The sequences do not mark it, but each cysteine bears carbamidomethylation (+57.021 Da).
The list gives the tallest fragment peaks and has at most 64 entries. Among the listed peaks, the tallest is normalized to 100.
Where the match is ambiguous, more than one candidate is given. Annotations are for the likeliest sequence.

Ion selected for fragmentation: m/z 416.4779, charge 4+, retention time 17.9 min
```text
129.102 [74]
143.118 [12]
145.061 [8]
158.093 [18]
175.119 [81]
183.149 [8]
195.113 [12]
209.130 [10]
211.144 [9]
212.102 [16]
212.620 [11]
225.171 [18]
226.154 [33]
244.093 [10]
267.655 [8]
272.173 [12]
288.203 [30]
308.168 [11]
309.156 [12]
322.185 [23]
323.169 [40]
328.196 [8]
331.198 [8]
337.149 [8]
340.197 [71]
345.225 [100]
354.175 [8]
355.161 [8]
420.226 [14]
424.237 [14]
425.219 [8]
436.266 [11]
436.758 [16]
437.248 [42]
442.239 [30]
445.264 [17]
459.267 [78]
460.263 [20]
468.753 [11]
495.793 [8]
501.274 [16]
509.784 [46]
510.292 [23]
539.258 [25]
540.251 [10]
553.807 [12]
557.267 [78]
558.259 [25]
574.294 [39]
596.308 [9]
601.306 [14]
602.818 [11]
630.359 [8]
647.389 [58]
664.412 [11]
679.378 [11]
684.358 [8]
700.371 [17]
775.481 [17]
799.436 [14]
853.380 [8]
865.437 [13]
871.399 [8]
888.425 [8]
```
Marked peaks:
175.119 y1
288.203 y2
345.225 y3
459.267 y4
574.294 y5
323.169 y6++
226.154 b2
340.197 b3
437.248 b4
267.655 b5++
647.389 b6
775.481 b7
445.264 b8++
509.784 b9++
602.818 b11++
158.093 y1-NH3
328.196 y3-NH3
442.239 y4-NH3
557.267 y5-NH3
209.130 b2-NH3
322.185 b3-H2O
420.226 b4-NH3
630.359 b6-NH3
501.274 b9-NH3++
183.149 int PI-CO
195.113 int PP
211.144 int PI
212.102 int PN
244.093 int NE
309.156 int PNP
679.378 int PPIKNE
Sequence: KPNPPIKNEADNGLR
Conf.: very high
Alternatives: none found
Molecular formula: C71H119N23O23
Mass error: -1.5 ppm
Matched intensity: 67%
Protein: Peptidyl-prolyl cis-trans isomerase A (ppiA, P0AFL5)
Taxon: Escherichia coli
Measured neutral mass: 1661.882 Da
Order not shown by the fragments: K1-P2

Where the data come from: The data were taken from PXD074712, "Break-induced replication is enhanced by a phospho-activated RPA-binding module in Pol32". The study covers Escherichia coli and Saccharomyces cerevisiae. Conditions of this sample: material: recombinant Trx-Pol32 RBM (aa 248-264) fusion protein expressed in E. coli; treatment: in vitro kinase reaction with TAP-tagged Cdc7. Digestion: trypsin. These are HCD spectra acquired on Orbitrap Exploris 480.